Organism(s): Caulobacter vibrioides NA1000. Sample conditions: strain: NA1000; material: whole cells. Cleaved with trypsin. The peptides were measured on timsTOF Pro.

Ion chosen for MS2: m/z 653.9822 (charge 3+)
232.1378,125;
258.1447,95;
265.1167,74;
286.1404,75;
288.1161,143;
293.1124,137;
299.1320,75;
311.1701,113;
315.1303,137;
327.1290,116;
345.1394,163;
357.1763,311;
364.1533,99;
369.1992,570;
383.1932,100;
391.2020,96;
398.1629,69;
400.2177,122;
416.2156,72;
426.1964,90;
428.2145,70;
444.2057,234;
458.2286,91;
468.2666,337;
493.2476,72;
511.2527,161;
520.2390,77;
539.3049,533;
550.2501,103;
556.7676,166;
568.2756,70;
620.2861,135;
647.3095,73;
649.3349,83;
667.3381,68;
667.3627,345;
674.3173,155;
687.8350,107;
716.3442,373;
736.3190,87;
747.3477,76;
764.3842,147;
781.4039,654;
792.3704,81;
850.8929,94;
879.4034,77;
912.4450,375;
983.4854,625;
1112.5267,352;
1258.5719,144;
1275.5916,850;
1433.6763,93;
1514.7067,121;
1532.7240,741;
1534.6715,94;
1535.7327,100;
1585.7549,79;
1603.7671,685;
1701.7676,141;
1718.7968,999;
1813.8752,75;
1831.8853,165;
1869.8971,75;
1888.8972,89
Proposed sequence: AGLDATGVYEAMNQAVHGR
Estimated confidence: 0.99
Other contenders: nothing close
Chemical formula: C82H130N26O28S
Error: -1.1 ppm
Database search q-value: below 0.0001
Protein's organism: Caulobacter vibrioides
Neutral mass: 1958.925 Da
Order not fixed by the main ion series: G18-R19
Peak assignments: y2 (232.1378), y3 (369.1992), y4 (468.2666), y5 (539.3049), y6 (667.3627), y7 (781.4039), y7++ (391.2020), y8 (912.4450), y9 (983.4854), y10 (1112.5267), y10++ (556.7676), y11 (1275.5916), y12++ (687.8350), y13++ (716.3442), y14 (1532.7240), y15 (1603.7671), y16 (1718.7968), y17 (1831.8853), y18 (1888.8972), b4 (357.1763), b5 (428.2145), y7-NH3 (764.3842), y11-NH3 (1258.5719), y14-H2O (1514.7067), y15-H2O (1585.7549), y16-NH3 (1701.7676), y16-H2O++ (850.8929), y17-H2O (1813.8752), b6-H2O (511.2527), b7-H2O (568.2756), b8-H2O (667.3381), a5 (400.2177), TGV internal (258.1447), YE-CO internal (265.1167), GLD internal (286.1404), YE internal (293.1124), DATG internal (345.1394), YEA internal (364.1533)